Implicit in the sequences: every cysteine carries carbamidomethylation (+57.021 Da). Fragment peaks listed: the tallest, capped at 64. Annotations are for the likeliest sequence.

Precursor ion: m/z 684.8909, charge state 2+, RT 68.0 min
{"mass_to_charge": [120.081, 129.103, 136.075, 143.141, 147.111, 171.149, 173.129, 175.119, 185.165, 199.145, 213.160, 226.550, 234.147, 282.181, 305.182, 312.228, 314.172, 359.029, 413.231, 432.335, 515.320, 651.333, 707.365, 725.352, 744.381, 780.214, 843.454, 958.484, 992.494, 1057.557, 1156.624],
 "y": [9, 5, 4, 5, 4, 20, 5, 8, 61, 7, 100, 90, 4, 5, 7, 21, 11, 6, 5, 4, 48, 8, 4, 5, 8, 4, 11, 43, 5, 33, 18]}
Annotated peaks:
* 147.111 = y(1)
* 234.147 = y(2)
* 305.182 = y(3)
* 515.320 = y(5)
* 744.381 = y(7)
* 843.454 = y(8)
* 958.484 = y(9)
* 1057.557 = y(10)
* 1156.624 = y(11)
* 213.160 = b(2)
* 312.228 = b(3)
* 129.103 = y(1)-18
* 413.231 = y(8)-18^2+
* 185.165 = a(2)
* 171.149 = int. VV-28
* 199.145 = int. VV
* 282.181 = int. PLA
* 314.172 = int. VVD
Best candidate: VLVVDVNDPLASK, very high
Elemental formula: C61H105N15O20; Theoretical neutral mass: 1367.7660 Da; Precursor mass error: +0.9 ppm; Intensity explained: 72%; Bond coverage: 9 of 12; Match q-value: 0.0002

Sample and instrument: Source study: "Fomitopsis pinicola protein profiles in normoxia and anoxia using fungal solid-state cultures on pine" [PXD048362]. The sample was prepared from Fomitopsis pinicola. Enzyme used for proteolysis: trypsin. What were the spectra measured on? Orbitrap Exploris 480.